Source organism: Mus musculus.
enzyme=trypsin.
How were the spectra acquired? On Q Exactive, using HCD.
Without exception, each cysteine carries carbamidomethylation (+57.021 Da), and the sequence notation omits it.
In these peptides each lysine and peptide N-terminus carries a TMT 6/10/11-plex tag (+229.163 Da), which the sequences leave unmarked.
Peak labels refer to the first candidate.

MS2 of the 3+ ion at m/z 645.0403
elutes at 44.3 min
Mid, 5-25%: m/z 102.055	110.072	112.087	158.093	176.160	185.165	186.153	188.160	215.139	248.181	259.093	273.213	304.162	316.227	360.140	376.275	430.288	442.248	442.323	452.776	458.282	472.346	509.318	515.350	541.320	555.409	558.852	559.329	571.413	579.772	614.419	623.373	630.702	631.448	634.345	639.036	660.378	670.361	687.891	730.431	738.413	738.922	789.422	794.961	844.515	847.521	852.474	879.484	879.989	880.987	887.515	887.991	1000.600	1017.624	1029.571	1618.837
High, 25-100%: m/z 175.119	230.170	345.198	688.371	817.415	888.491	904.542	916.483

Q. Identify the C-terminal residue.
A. R = arginine.

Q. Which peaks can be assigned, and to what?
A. 175.119: y1 +R; 631.448: y3 +VK; 316.227: y3(2+); 847.521: y5 +SE; 904.542: y6 +G; 452.776: y6(2+); 1017.624: y7 +I; 509.318: y7(2+); 558.852: y8(2+) +V; 623.373: y9(2+) +E; 687.891: y10(2+) +E; 738.413: y11(2+) +T; 794.961: y12(2+) +L; 345.198: b1 +D; 458.282: b2 +L; 559.329: b3 +T; 688.371: b4 +E; 817.415: b5 +E; 916.483: b6 +V; 1029.571: b7 +I; 158.093: y1-NH3; 515.350: y2-NH3; 614.419: y3-NH3; 887.515: y6-NH3; 1000.600: y7-NH3; 541.320: b3-H2O; 670.361: b4-H2O; 430.288: a2; 660.378: a4; 789.422: a5; 888.491: a6; 639.036: prec-H2O(3+); 215.139: internal LT; 259.093: internal EE; 360.140: internal TEE; 102.055: immonium E; 112.087: immonium R-NH3; 230.170: cleaved tag

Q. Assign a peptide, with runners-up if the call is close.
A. DLTEEVIGSEVKR
Match confidence: near certain
Other candidates: n/a

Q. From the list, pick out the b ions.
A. b1, b2, b3, b4, b5, b6 and b7.

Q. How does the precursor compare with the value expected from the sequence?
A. Calculated m/z: 645.0384; error: +3.0 ppm.

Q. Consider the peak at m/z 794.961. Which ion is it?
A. Ion: y12(2+). m/z: 794.961. Corresponds to the last 12 residues (LTEEVIGSEVKR), charge 2+.